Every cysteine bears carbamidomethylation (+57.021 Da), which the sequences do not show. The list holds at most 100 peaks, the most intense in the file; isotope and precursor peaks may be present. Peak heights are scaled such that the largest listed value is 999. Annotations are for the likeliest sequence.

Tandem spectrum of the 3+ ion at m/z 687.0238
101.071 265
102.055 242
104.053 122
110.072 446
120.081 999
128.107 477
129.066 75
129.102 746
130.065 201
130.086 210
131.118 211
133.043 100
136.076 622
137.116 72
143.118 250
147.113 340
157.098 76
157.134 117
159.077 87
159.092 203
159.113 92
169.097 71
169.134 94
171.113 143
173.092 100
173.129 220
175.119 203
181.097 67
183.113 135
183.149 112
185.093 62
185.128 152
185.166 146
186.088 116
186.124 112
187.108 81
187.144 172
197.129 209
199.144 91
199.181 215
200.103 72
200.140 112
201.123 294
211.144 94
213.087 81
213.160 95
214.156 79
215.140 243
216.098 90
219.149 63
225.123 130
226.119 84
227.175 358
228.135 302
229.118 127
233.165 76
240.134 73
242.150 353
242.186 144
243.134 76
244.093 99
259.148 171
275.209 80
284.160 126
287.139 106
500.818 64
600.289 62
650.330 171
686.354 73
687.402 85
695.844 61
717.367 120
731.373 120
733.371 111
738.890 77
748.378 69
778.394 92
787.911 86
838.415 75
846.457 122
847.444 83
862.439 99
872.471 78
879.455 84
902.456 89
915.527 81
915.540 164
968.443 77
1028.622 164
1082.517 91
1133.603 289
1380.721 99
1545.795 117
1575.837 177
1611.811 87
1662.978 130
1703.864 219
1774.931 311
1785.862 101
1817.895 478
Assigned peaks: {"101.071": "immonium Q", "102.055": "immonium E", "129.102": "y1-H2O+", "130.086": "y1-NH3+", "147.113": "y1+", "214.156": "a2+", "225.123": "b2-NH3+", "242.150": "b2+", "275.209": "y2+", "731.373": "y13++", "733.371": "y6+", "787.911": "y14++", "846.457": "y7+", "1082.517": "b10-H2O+", "1133.603": "y10+", "1703.864": "y15+", "1817.895": "y16+"}
Candidate sequences:
1. LQNELDNVSSLLEEAEKK 99%

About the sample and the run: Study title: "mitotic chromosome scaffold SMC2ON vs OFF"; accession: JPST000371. Species: Gallus gallus. Mitotic chromosome scaffolds isolated from SILAC-labelled cells with SMC2 on or off, mixed, digested and analysed by LC-MS/MS with HCD on an LTQ Orbitrap Velos. Experimental condition: material: mitotic chromosome scaffold; silac mix: SMC2 on versus SMC2 off. The peptides result from digestion with trypsin. Instrument used: LTQ Orbitrap Velos.